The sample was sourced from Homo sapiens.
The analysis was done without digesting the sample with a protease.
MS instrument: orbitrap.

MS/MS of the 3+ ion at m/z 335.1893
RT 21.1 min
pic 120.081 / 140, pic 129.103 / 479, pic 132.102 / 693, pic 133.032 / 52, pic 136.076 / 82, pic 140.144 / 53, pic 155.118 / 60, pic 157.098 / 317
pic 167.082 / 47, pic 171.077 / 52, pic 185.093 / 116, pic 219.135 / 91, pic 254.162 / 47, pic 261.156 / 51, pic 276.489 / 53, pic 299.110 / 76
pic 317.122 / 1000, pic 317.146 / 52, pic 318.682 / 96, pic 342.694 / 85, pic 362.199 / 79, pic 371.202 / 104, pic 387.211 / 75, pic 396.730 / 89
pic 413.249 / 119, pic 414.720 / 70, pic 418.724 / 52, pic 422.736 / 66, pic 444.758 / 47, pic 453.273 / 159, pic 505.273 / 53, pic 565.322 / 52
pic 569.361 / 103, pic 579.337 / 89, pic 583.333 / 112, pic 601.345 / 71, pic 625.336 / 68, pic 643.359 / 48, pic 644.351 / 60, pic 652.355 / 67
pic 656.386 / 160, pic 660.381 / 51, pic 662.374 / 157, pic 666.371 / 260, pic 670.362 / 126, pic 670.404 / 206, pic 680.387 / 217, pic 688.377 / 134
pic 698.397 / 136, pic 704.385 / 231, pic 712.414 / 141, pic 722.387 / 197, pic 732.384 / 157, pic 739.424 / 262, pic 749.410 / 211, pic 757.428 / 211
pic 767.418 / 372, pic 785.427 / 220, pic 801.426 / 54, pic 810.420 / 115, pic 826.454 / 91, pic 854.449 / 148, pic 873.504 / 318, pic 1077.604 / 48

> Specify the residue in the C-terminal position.
L/I (leucine or isoleucine).

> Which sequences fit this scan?
SPKRNTTSL
Match probability: 99%

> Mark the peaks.
y1+ 132.10; b7-H2O+ 767.42; b3++ 157.10; b6-H2O+ 666.37; b7+ 785.43; a7+ 757.43; b8-H2O+ 854.45; internal PKRNTT 698.40; b2+ 185.09; b5+ 583.33; y2+ 219.14; b6++ 342.69; internal NTT 317.15; b5-H2O+ 565.32; b2-H2O+ 167.08

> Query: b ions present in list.
b2, b3, b5, b6 and b7.

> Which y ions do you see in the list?
y1 and y2.

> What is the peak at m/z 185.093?
Peak at m/z 185.093, assigned b2+: the first 2 residues (SP), charge 1+.